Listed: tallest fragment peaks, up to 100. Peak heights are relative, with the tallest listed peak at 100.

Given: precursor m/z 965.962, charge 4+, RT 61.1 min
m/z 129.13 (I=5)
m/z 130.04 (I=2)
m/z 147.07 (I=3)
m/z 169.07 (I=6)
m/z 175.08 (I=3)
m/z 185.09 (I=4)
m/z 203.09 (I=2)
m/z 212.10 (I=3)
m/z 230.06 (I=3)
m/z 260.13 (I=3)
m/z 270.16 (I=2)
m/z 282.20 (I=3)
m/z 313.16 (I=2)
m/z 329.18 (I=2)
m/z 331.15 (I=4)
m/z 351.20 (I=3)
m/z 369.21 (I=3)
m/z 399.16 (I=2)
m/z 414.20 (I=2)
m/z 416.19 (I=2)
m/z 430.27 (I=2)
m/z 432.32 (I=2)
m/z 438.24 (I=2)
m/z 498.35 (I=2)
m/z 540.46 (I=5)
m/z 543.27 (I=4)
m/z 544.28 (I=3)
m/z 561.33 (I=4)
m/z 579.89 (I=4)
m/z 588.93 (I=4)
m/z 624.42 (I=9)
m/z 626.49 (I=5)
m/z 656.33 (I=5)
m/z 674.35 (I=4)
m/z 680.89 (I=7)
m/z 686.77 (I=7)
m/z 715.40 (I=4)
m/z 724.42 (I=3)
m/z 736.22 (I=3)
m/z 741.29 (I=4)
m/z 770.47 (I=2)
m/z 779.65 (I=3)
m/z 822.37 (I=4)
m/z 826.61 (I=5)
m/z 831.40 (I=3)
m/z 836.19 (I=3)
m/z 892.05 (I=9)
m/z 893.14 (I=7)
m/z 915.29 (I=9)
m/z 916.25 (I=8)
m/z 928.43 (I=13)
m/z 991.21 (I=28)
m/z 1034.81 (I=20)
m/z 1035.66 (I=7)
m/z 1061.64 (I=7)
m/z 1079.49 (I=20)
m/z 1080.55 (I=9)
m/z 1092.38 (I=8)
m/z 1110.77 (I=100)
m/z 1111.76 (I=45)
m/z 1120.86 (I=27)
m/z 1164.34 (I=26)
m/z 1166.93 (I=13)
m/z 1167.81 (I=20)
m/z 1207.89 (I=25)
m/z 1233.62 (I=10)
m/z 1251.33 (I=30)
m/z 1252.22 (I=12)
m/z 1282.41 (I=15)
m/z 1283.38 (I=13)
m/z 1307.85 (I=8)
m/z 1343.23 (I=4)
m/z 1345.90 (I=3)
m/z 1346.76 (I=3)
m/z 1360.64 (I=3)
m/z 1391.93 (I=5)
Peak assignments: 147.07 (y1 +K), 331.15 (y3 +LA), 1282.41 (y11), 991.21 (y18²⁺), 1034.81 (y19²⁺ +S), 1092.38 (y20²⁺ +D), 1120.86 (y21²⁺ +G), 1164.34 (y22²⁺ +S), 1207.89 (y23²⁺ +S), 1251.33 (y24²⁺ +S), 1307.85 (y25²⁺ +L), 1343.23 (y26²⁺ +A), 1391.93 (y27²⁺ +P), 928.43 (y27³⁺), 329.18 (b3 +KEA), 1079.49 (b11), 588.93 (b12²⁺ +P), 624.42 (b13²⁺ +A), 1360.64 (b14 +L), 680.89 (b14²⁺), 724.42 (b15²⁺ +S), 129.13 (y1-H2O), 313.16 (y3-H2O), 369.21 (b4-NH3), 831.40 (b9-H2O), 230.06 (a2), 1080.55 (b11 iso1), 1283.38 (y11 iso1)
Sequence: KEAGGDFGSETPALSSSGDSPVNSLSTTEDTYRVSLAK (firm, 98%)
Modified residues: none; Elemental formula: C162H258N44O65; Theoretical neutral mass: 3859.8236 Da; Bond coverage: 14 of 37; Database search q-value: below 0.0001; Taxon: Mus musculus; Order taken from the database: K1-A3, G4-T11, P21-T27, T28-S35, L36-A37

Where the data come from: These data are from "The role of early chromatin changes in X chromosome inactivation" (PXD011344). The sample under study is from Mus musculus. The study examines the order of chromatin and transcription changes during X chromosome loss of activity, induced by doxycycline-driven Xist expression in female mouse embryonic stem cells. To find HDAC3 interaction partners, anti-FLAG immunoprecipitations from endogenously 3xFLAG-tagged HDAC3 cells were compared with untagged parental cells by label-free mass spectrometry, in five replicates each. Conditions of this sample: strain: TX1072 female embryonic stem cell line or derived clone; material: embryonic stem cell nuclear extract; extract: anti-FLAG immunoprecipitation, on-bead digest. Proteolytic enzyme: trypsin. Acquisition: HCD on Orbitrap Fusion. Fragment tolerance: 0.5 m/z.